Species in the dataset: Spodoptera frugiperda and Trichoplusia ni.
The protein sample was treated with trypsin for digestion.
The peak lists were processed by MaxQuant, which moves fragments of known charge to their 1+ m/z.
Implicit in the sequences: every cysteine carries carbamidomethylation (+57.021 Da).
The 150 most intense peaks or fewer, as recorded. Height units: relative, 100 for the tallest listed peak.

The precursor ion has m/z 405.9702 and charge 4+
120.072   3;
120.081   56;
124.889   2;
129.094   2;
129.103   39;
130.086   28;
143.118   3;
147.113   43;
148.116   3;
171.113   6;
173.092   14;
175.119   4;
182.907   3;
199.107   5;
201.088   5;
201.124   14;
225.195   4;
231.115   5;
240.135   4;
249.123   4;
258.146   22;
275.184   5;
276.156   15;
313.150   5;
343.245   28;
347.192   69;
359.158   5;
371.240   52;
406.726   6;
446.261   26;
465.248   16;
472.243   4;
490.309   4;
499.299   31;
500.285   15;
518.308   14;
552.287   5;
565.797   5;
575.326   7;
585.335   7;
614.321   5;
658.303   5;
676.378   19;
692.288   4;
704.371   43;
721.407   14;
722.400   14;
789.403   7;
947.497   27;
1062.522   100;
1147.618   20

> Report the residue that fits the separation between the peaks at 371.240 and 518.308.
For a gap of 147.068, the match is phenylalanine (F), with residue mass 147.068.

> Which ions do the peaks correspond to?
y1+ (147.113), y2+ (276.156), y3+ (347.192), y4+ (446.261), y7+ (789.403), y10++ (552.287), b3+ (371.240), b4+ (518.308), b5+ (575.326), b6+ (704.371), b8+ (947.497), b9+ (1062.522), y1-H2O+ (129.103), y1-NH3+ (130.086), y2-H2O+ (258.146), b8-H2O++ (465.248), a3+ (343.245), a6+ (676.378), internal-VA-CO (143.118), internal-VA (171.113), internal-AE-CO (173.092), internal-AE (201.088), internal-KDD (359.158), internal-KDDL (472.243), F immonium (120.081), y1+ isotope (148.116)

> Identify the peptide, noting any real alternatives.
RTIFGEKDDLVAEK, probability 0.99

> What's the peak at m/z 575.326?
The ion b5+ gives the peak at m/z 575.326; it corresponds to the first 5 residues (RTIFG), charge 1+.